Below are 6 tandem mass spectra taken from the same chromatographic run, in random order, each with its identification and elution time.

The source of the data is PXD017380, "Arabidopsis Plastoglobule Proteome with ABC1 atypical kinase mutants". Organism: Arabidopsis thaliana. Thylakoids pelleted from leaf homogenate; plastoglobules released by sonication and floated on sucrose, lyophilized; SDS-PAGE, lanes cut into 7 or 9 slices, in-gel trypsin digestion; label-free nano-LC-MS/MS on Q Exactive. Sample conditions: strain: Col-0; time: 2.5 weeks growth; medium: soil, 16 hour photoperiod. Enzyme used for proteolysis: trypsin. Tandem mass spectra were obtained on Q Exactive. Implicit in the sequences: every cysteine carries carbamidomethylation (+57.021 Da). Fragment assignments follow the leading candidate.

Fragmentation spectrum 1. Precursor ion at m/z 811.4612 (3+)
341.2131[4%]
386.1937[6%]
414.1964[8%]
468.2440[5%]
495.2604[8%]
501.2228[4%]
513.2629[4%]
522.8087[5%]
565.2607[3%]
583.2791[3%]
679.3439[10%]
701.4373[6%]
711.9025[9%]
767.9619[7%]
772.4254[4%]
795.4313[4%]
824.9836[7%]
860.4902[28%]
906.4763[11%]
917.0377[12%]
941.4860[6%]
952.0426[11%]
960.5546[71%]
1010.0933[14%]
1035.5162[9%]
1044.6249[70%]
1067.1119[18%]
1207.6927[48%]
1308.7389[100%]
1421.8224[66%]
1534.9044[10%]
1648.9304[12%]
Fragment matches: 701.4373 y6, 1044.6249 y9 +PFV, 522.8087 y9^2, 1207.6927 y10 +Y, 1308.7389 y11 +T, 1421.8224 y12 +L, 1534.9044 y13 +L, 767.9619 y13^2, 1648.9304 y14 +N, 824.9836 y14^2, 860.4902 y15^2 +A, 917.0377 y16^2 +L, 960.5546 y17^2 +S, 1010.0933 y18^2 +V, 1067.1119 y19^2 +N, 414.1964 b4, 513.2629 b5 +V, 952.0426 y17-17^2, 495.2604 b5-18, 583.2791 b6-17
Rank 1: EAVNVSLANLLTYPFVREGLVK
Match probability: 99%
RT: 43.9 min

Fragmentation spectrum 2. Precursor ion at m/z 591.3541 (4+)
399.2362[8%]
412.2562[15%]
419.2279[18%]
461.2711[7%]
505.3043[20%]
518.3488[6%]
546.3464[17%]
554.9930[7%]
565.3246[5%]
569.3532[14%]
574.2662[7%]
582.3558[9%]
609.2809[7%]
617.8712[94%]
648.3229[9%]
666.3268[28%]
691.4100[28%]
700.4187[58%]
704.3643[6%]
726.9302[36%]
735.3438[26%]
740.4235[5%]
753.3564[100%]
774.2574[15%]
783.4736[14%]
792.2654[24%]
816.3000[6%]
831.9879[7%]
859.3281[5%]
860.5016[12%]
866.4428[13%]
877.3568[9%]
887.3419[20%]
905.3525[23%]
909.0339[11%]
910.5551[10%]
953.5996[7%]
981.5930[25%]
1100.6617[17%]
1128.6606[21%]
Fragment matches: 582.3558 y5, 740.4235 y7 +SA, 505.3043 y10^2 +GLV, 569.3532 y11^2 +K, 617.8712 y12^2 +P, 412.2562 y12^3, 691.4100 y13^2 +F, 461.2711 y13^3, 726.9302 y14^2 +A, 783.4736 y15^2 +L, 831.9879 y16^2 +P, 554.9930 y16^3, 860.5016 y17^2 +G, 909.0339 y18^2 +P, 546.3464 b4, 700.4187 b6 +PG, 399.2362 b7^2 +P, 910.5551 b8 +L, 981.5930 b9 +A, 1128.6606 b10 +F, 565.3246 y5-17, 518.3488 a4, 953.5996 a9, 1100.6617 a10
Rank 1: RLYIPGPLAFPKGLVSAPGRPR
Match probability: 99%
RT: 34.4 min

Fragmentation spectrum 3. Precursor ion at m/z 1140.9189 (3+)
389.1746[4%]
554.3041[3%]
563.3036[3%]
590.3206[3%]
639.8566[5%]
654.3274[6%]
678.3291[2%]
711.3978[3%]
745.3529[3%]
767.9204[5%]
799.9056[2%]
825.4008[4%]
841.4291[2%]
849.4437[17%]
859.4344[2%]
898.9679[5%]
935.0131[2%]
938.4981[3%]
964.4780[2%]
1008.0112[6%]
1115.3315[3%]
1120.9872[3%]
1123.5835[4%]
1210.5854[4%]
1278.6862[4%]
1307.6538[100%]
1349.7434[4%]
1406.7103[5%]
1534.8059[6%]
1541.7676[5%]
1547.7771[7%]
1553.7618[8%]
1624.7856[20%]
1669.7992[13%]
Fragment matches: 563.3036 y5, 678.3291 y6 +D, 825.4008 y7 +F, 938.4981 y8 +I, 1123.5835 y10 +GQ, 1210.5854 y11 +S, 1307.6538 y12 +P, 654.3274 y12^2, 1406.7103 y13 +V, 1553.7618 y14 +M[Oxidation], 1624.7856 y15 +A, 554.3041 b6, 590.3206 b12^2, 1278.6862 b13 +V, 639.8566 b13^2, 1349.7434 b14 +A, 1534.8059 b16 +AN, 767.9204 b16^2, 849.4437 b17^2 +Y, 898.9679 b18^2 +V, 1008.0112 b20^2 +AM[Oxidation]
Rank 1: VGRGPSPPVGFQVAANYVAM[Oxidation]VPSGQIFDSSLEK
Match probability: 99%
RT: 40.8 min

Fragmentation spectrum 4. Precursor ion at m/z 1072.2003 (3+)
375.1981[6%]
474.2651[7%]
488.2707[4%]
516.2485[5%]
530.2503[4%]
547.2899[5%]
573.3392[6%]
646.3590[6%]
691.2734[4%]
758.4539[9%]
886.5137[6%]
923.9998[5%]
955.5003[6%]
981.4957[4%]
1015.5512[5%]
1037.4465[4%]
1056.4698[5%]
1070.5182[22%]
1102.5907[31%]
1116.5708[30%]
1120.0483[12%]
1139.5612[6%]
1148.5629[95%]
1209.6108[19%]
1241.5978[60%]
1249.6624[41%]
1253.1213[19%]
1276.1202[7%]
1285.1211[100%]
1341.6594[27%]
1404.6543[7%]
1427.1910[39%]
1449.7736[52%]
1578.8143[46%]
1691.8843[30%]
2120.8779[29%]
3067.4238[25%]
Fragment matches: 375.1981 y3 +EAR, 474.2651 y4 +V, 573.3392 y5 +V, 758.4539 y7 +GK, 886.5137 y8 +Q, 1015.5512 y9 +E, 1102.5907 y10 +S, 1249.6624 y11 +F, 1449.7736 y13 +SL, 1578.8143 y14 +E, 1691.8843 y15 +L, 955.5003 y17^2 +M[Oxidation]A, 1070.5182 y19^2 +DD, 1120.0483 y20^2 +V, 1148.5629 y21^2 +G, 1241.5978 y22^2 +W, 1285.1211 y23^2 +S, 1341.6594 y24^2 +L, 1427.1910 y26^2 +GN, 646.3590 b6, 1116.5708 y21-64^2, 1139.5612 y21-18^2, 1209.6108 y22-64^2, 1253.1213 y23-64^2, 1276.1202 y23-18^2, 516.2485 b5-17
Rank 1: VYVGNLSWGVDDM[Oxidation]ALESLFSEQGKVVEAR
Match probability: 99%
RT: 43.0 min

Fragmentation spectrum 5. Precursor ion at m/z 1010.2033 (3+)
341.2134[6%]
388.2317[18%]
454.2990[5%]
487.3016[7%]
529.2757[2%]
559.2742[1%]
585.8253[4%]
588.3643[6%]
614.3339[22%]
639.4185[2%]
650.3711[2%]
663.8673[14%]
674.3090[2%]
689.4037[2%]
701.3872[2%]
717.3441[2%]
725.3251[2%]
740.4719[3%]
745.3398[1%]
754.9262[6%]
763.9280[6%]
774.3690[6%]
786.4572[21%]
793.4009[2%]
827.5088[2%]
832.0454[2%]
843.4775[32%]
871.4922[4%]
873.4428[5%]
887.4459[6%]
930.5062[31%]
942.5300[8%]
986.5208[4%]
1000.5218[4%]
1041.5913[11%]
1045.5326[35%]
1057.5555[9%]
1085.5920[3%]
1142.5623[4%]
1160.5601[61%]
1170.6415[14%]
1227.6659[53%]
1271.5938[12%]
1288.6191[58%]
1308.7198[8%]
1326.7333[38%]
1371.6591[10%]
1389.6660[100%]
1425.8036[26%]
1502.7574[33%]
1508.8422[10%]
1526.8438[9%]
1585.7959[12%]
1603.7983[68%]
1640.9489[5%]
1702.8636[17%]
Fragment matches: 388.2317 y3 +NVR, 487.3016 y4 +V, 689.4037 y6 +TT, 786.4572 y7 +P, 843.4775 y8 +G, 930.5062 y9 +S, 1045.5326 y10 +D, 1160.5601 y11 +D, 1288.6191 y12 +Q, 1389.6660 y13 +T, 1502.7574 y14 +L, 1603.7983 y15 +T, 1702.8636 y16 +V, 986.5208 y29^3, 454.2990 b5, 639.4185 b7 +KG, 740.4719 b8 +T, 827.5088 b9 +S, 942.5300 b10 +D, 1041.5913 b11 +V, 1170.6415 b12 +E, 585.8253 b12^2, 1227.6659 b13 +G, 614.3339 b13^2, 1326.7333 b14 +V, 663.8673 b14^2, 1425.8036 b15 +V, 1526.8438 b16 +T, 763.9280 b16^2, 1271.5938 y12-17, 1371.6591 y13-18, 1585.7959 y15-18, 793.4009 y15-18^2, 1308.7198 b14-18, 1508.8422 b16-18, 754.9262 b16-18^2
Rank 1: AVAVLKGTSDVEGVVTLTQDDSGPTTVNVR
Match probability: 99%
RT: 35.4 min

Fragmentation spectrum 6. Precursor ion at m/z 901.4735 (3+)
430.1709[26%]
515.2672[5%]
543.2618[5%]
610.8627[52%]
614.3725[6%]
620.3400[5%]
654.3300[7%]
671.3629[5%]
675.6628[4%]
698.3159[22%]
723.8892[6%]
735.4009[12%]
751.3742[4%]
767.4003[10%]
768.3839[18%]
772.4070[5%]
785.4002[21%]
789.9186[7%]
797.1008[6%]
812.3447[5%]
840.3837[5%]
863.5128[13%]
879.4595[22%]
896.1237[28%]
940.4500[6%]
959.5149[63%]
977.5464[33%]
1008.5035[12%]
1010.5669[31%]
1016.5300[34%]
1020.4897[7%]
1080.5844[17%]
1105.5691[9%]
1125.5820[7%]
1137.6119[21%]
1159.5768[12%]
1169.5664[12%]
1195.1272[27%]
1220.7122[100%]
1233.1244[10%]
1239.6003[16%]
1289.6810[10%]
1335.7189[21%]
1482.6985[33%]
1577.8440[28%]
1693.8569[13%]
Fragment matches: 735.4009 y6, 863.5128 y7 +K, 1010.5669 y8 +F, 1220.7122 y10 +PI, 610.8627 y10^2, 1335.7189 y11 +D, 1577.8440 y13 +NQ, 959.5149 y17^2, 1016.5300 y18^2 +N, 1080.5844 y19^2 +K, 430.1709 b3 +WQD, 543.2618 b4 +I, 671.3629 b5 +K, 785.4002 b6 +N, 1125.5820 b10, 1239.6003 b11 +N, 1482.6985 b13 +QD, 723.8892 y12-17^2, 654.3300 b5-17, 767.4003 b6-18, 768.3839 b6-17, 1008.5035 b9-18, 515.2672 a4, 614.3725 int(PIFKQ)
Rank 1: WQDIKNPGSVNQDPIFKQYSLPK
Match probability: 99%
RT: 33.8 min